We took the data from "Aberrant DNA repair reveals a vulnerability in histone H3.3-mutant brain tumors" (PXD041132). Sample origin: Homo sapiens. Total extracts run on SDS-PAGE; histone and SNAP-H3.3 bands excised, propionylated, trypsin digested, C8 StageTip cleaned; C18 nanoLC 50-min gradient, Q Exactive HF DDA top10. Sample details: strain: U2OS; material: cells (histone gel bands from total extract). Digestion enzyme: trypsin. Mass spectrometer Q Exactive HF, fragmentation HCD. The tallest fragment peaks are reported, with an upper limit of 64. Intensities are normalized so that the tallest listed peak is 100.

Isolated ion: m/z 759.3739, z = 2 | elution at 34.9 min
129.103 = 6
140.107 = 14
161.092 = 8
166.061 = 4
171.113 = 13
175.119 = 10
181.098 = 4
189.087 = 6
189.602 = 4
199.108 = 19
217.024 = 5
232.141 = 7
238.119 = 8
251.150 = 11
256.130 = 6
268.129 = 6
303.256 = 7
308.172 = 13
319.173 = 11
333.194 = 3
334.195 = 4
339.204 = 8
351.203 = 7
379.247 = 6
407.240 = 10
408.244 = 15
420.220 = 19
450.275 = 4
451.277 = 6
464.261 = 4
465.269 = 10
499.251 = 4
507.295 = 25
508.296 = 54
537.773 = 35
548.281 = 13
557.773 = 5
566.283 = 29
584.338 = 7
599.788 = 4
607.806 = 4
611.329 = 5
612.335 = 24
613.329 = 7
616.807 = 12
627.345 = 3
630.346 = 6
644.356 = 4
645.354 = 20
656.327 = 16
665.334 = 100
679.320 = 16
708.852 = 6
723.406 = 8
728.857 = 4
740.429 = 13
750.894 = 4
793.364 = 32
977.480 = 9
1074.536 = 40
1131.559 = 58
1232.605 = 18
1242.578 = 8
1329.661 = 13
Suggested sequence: TSPTGPK[Propionyl]NMQTSGR (confidence 90%)
PTMs: propionylation on K7 | Formula: C61H104N20O23S | Calculated monoisotopic mass: 1516.7304 Da | Protein match: Microtubule-associated protein RP/EB family member 3 (MAPRE3, Q9UPY8) | Location: 161-174 | Taxon: Homo sapiens | Order taken from the database: none
Fragment assignments: 161.092 = a2+, 171.113 = internal PT-CO, 175.119 = y1+, 181.098 = internal PT-H2O, 189.087 = b2+, 199.108 = internal PT, 232.141 = y2+, 238.119 = internal PTG-H2O, 256.130 = internal PTG, 268.129 = b3-H2O+, 319.173 = y3+, 339.204 = internal GPK[Propionyl], 420.220 = y4+, 537.773 = y9++, 548.281 = y5+, 557.773 = y10-NH3++, 566.283 = y10++, 607.806 = y11-H2O++, 616.807 = y11++, 656.327 = y12-H2O++, 665.334 = y12++, 679.320 = y6+, 708.852 = y13++, 793.364 = y7+, 977.480 = y8+, 1074.536 = y9+, 1131.559 = y10+, 1232.605 = y11+, 1329.661 = y12+